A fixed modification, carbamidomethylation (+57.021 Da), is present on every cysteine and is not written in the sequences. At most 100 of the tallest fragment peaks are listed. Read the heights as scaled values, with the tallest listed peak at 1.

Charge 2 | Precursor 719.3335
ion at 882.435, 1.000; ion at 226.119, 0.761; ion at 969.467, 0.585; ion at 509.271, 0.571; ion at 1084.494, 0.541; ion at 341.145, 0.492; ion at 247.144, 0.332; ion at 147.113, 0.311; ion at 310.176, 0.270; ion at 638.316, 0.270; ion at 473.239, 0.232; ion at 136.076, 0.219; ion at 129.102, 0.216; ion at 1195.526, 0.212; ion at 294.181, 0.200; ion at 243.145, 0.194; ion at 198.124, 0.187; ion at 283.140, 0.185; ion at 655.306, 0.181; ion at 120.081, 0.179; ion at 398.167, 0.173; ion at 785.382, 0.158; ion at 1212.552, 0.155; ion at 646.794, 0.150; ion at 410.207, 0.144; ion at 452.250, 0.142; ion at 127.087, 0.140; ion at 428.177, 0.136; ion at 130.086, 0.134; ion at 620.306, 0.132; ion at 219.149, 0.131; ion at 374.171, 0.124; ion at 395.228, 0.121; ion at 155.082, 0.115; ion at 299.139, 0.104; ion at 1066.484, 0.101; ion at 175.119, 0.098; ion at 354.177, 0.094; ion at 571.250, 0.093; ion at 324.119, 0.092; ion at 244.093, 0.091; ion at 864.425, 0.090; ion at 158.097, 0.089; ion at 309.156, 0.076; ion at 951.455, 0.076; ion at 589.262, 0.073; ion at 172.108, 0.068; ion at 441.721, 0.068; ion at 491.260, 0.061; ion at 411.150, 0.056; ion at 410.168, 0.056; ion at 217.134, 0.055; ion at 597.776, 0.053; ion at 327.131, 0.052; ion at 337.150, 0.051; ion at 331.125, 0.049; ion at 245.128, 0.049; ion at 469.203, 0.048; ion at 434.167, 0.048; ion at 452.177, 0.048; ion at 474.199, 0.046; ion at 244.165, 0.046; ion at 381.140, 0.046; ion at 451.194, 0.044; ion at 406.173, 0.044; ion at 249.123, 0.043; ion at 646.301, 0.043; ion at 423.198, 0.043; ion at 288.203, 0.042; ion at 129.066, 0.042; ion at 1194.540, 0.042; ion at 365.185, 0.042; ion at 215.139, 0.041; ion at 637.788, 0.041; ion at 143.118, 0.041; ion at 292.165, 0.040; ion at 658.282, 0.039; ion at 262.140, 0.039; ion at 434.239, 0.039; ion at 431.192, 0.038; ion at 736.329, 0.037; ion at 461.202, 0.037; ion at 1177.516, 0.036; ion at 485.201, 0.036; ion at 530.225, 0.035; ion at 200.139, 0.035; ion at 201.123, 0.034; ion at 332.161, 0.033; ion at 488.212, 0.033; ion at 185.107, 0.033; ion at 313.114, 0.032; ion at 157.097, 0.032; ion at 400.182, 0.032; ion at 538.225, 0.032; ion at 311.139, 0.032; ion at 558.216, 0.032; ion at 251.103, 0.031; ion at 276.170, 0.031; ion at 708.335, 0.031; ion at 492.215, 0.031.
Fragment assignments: y(1) +K at 147.113, y(2) +F at 294.181, y(3) +T at 395.228, y(4) +G at 452.250, y(5) +G at 509.271, y(6) +E at 638.316, y(7) +F at 785.382, y(8) +P at 882.435, y(8)²⁺ at 441.721, y(9) +S at 969.467, y(10) +D at 1084.494, y(11) +Q at 1212.552, y(12)²⁺ +P at 655.306, b(2) +AG at 129.066, b(3) +P at 226.119, b(4) +Q at 354.177, b(5) +D at 469.203, y(1)-H2O at 129.102, y(1)-NH3 at 130.086, y(2)-H2O at 276.170, y(4)-H2O at 434.239, y(5)-H2O at 491.260, y(6)-H2O at 620.306, y(8)-H2O at 864.425, y(9)-H2O at 951.455, y(10)-H2O at 1066.484, y(11)-H2O at 1194.540, y(11)-NH3 at 1195.526, y(11)-H2O²⁺ at 597.776, y(12)-H2O²⁺ at 646.301, y(12)-NH3²⁺ at 646.794, b(4)-NH3 at 337.150, b(5)-H2O at 451.194, b(5)-NH3 at 452.177, b(6)-H2O at 538.225, a(3) at 198.124, internal-GP-CO at 127.087, internal-GP at 155.082, internal-PF-CO at 217.134, internal-QD at 244.093, internal-PF at 245.128, internal-TF at 249.123, internal-GPQ at 283.140, internal-QDS-H2O at 313.114, internal-QDS at 331.125, internal-SPF at 332.161, internal-PQD at 341.145, internal-PFE at 374.171, internal-GPQD at 398.167, internal-PQDS at 428.177, internal-PFEG at 431.192, internal-SPFE at 461.202, internal-PFEGG at 488.212, internal-PFEGGT at 589.262, imm F at 120.081
Candidate peptides:
1) AGPQDSPFEGGTFK [99%]
Modified residues: none | Observed mass: 1436.652 Da

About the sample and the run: The sample was obtained from Homo sapiens. Sample conditions: clinical group: histologically normal; time: fetal; material: brain; extract: basic reversed-phase peptide fractionation; method: basic reversed-phase fractionation, LTQ Orbitrap Elite; fraction: 18. Note that fragmentation was by HCD.